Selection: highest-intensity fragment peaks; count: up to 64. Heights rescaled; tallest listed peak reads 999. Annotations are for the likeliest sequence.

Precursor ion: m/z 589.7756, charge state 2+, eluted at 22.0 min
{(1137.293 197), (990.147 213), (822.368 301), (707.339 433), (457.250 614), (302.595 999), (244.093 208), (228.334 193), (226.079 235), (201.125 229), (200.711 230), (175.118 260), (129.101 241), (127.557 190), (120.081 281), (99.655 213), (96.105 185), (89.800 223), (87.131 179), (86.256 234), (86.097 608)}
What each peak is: [(175.12, "y1"), (457.25, "y4"), (707.34, "y6"), (822.37, "y7"), (244.09, "b2"), (226.08, "b2-H2O"), (86.10, "imm. L/I")]
Proposed sequence: ENLDSYPNAR
Certainty: 0.99
Modified residues: none
Formula: C49H75N15O19
Precursor mass error: +0.2 ppm
Share of listed intensity explained: 41%
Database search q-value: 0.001
Protein: 2-oxoglutarate dehydrogenase, mitochondrial (ASPBRDRAFT_43970, A0A1L9UH99)
Protein's organism: Aspergillus brasiliensis
Stretches of unproven order: E1-N2, S5-Y6, P7-A9

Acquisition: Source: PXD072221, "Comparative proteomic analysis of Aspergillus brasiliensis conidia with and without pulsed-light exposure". The sample was sourced from Aspergillus brasiliensis CBS 101740. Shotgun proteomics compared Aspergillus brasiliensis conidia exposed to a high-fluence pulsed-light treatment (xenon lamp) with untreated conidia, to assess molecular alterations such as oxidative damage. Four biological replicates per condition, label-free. Recorded for this sample: strain: CBS 101740; material: conidia; treatment: untreated control; dose: 0 J/cm2. Proteins were subjected to digestion with trypsin. The data come from Q Exactive HF.